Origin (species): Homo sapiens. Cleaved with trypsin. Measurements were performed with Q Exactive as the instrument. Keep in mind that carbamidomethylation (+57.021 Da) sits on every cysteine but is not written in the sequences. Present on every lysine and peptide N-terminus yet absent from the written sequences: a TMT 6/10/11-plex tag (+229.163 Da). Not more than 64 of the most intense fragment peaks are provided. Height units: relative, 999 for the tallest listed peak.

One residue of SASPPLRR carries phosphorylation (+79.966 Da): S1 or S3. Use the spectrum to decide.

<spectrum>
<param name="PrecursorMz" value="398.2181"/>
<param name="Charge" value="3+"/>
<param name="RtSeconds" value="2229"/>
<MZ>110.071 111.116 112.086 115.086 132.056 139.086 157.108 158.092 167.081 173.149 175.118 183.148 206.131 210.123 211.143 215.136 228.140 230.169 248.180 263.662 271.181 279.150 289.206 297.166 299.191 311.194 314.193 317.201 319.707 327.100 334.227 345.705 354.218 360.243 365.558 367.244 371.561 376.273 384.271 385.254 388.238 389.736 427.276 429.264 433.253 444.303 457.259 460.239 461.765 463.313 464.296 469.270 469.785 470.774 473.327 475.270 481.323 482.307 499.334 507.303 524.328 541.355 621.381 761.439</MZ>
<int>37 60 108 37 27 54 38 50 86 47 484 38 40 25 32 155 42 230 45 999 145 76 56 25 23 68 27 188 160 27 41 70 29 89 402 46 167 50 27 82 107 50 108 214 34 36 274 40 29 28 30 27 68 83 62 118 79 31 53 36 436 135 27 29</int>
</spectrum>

site: S3 | peptide: SAS(ph)PPLRR. Ion(s) b1 at 317.201 and b2 at 388.238: match for S3, no match for S1.

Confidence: 99%
Ion assignments: {"imm(R-NH3)": 112.086, "y1-H2O": 157.108, "y1-NH3": 158.092, "y1": 175.118, "int(PL-CO)": 183.148, "int(PL)": 211.143, "cleaved tag": 230.169, "y4 2+": 271.181, "a1": 289.206, "y5-NH3 2+": 311.194, "y2-NH3": 314.193, "b1": 317.201, "y5 2+": 319.707, "y6-H3PO4 2+": 354.218, "a2": 360.243, "parent-H3PO4 3+": 365.558, "int(PLR)": 367.244, "b2": 388.238, "y7-H3PO4 2+": 389.736, "y3-NH3": 427.276, "y3": 444.303, "b3-H3PO4": 457.259, "int(PPLR)": 464.296, "y4-NH3": 524.328, "y4": 541.355, "y5-NH3": 621.381}